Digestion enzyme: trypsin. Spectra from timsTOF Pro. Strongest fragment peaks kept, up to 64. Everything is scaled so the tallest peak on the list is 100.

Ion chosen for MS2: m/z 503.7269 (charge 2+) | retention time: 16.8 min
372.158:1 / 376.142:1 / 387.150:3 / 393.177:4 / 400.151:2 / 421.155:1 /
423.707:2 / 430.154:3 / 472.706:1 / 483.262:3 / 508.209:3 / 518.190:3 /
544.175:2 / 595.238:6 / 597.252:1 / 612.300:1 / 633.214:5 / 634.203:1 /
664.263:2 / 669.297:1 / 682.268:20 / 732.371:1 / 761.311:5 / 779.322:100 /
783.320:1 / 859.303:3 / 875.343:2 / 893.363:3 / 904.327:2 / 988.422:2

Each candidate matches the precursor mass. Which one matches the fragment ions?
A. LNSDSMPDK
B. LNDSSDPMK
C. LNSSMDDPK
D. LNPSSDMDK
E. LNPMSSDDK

D. Matched b and y ion counts: 2 for A, 2 for B, 2 for C, 6 for D and 3 for E.

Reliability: 0.99
Annotated peaks: int(PSSD) 387.150, y3 393.177, y4 508.209, int(PSSDM) 518.190, y5 595.238, b6-NH3 597.252, int(PSSDMD) 633.214, y6-H2O 664.263, y6 682.268, y7-H2O 761.311, y7 779.322, y8-H2O 875.343, y8 893.363